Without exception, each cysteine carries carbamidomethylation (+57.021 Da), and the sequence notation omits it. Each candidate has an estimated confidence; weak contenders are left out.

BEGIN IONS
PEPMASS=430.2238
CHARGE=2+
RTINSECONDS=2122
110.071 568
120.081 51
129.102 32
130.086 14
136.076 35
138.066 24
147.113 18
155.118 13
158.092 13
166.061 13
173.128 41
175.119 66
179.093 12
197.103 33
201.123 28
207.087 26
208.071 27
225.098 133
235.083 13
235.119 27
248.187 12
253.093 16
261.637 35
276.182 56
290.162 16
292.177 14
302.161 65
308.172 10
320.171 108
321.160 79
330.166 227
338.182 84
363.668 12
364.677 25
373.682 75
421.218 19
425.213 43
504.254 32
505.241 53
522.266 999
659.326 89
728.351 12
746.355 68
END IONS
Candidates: {"LSHPSYR": "99%"}
Calculated monoisotopic mass: 858.4348 Da | Error: -2.0 ppm | Share of listed intensity explained: 85% | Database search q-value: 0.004 | Precursor neutral mass: 858.433 Da | Termini: one end was not made by the enzyme
Assigned peaks: immonium H (110.071) | immonium Y (136.076) | y1-NH3 (158.092) | a2 (173.128) | y1 (175.119) | int SH-CO (197.103) | b2 (201.123) | int SH-H2O (207.087) | int SH (225.098) | int HP (235.119) | b5++ (261.637) | b3-H2O (320.171) | y5++ (330.166) | b3 (338.182) | y6-H2O++ (364.677) | y6++ (373.682) | precursor-H2O++ (421.218) | y3 (425.213) | b5-H2O (504.254) | y4-NH3 (505.241) | b5 (522.266) | y5 (659.326) | y6-H2O (728.351) | y6 (746.355)

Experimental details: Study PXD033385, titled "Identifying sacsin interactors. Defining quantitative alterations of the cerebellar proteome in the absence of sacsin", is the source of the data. The study's record names Homo sapiens and Mus musculus. The sample: strain: C57BL/6; material: cerebellum; genotype: Sacs knockout; extract: whole tissue lysate (8 M urea); method: Orbitrap Exploris 480. enzyme=trypsin. The fragments were produced by HCD.